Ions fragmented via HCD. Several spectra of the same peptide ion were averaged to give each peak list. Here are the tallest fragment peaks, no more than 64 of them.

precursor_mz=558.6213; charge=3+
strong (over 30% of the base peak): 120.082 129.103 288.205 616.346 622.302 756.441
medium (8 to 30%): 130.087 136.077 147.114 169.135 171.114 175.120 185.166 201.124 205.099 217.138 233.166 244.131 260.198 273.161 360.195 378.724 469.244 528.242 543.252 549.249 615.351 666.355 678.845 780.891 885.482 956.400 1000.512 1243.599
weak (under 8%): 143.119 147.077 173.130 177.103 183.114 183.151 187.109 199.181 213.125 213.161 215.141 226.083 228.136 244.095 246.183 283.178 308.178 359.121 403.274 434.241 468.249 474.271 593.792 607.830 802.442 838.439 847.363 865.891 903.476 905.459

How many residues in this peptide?
Length: 16 residues.

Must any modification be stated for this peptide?
Modifications to report: none.

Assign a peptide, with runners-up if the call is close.
IGFIGGEDEPGKADIR (prob. 99%)

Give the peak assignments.
m/z 120.082: imm. F
m/z 143.119: a2
m/z 171.114: b2
m/z 175.120: y1
m/z 177.103: internal GF-CO
m/z 205.099: internal GF
m/z 226.083: internal GGE-H2O
m/z 228.136: internal IGG
m/z 244.095: internal GGE
m/z 283.178: internal PGK
m/z 288.205: y2
m/z 359.121: internal GGED
m/z 378.724: y7++
m/z 434.241: y8-H2O++
m/z 469.244: internal PGKAD
m/z 474.271: y4
m/z 593.792: y11++
m/z 622.302: y12++
m/z 678.845: y13++
m/z 756.441: y7
m/z 780.891: y15++
m/z 885.482: y8
m/z 1000.512: y9
m/z 1243.599: y12

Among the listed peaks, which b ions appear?
b2.

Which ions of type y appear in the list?
y1, y2, y4, y7, y8, y9, y11, y12, y13 and y15.